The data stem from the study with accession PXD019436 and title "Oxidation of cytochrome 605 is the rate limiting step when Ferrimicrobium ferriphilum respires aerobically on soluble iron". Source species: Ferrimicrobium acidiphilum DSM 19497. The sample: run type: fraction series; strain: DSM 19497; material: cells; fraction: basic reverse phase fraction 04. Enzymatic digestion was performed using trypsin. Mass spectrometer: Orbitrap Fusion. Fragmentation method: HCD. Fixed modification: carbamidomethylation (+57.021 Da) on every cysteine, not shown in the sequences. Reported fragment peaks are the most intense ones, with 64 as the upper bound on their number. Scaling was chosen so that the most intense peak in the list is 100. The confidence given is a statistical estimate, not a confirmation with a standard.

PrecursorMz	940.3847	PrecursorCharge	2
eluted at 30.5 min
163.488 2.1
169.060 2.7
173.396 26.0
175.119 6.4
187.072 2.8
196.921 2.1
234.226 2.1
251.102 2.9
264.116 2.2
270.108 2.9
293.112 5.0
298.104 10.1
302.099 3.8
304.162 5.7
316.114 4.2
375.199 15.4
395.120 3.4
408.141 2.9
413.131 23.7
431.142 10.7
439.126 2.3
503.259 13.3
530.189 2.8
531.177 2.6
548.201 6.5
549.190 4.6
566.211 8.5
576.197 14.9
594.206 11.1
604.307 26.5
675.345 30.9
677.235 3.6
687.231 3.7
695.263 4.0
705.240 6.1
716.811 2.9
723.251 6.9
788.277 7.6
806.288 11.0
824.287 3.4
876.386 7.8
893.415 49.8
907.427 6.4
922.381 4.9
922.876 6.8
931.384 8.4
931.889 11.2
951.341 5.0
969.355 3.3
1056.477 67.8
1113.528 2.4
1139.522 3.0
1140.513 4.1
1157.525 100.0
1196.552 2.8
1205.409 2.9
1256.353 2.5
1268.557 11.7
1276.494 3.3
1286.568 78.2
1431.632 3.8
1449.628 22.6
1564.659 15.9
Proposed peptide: EGEDYETYW[+31.9898]ATQAER 90%
Modified residues: dioxidation on W9 | Chemical formula: C80H110N20O33 | Theoretical neutral mass: 1878.7544 Da | Protein's organism: Ferrimicrobium acidiphilum
Explained peaks:
169.060,b2-H2O
175.119,y1
187.072,b2
293.112,int(YE)
298.104,b3-H2O
302.099,int(GED)
304.162,y2
316.114,b3
375.199,y3
408.141,int(EDY)
413.131,b4-H2O
431.142,b4
503.259,y4
566.211,a5
576.197,b5-H2O
594.206,b5
604.307,y5
675.345,y6
705.240,b6-H2O
716.811,y11-NH3++
723.251,b6
806.288,b7-H2O
876.386,y7-NH3
893.415,y7
931.384,parent-H2O++
931.889,parent-H2O++ isotope
969.355,b8-H2O
1056.477,y8
1139.522,y9-H2O
1157.525,y9
1268.557,y10-H2O
1286.568,y10
1431.632,y11-H2O
1449.628,y11
1564.659,y12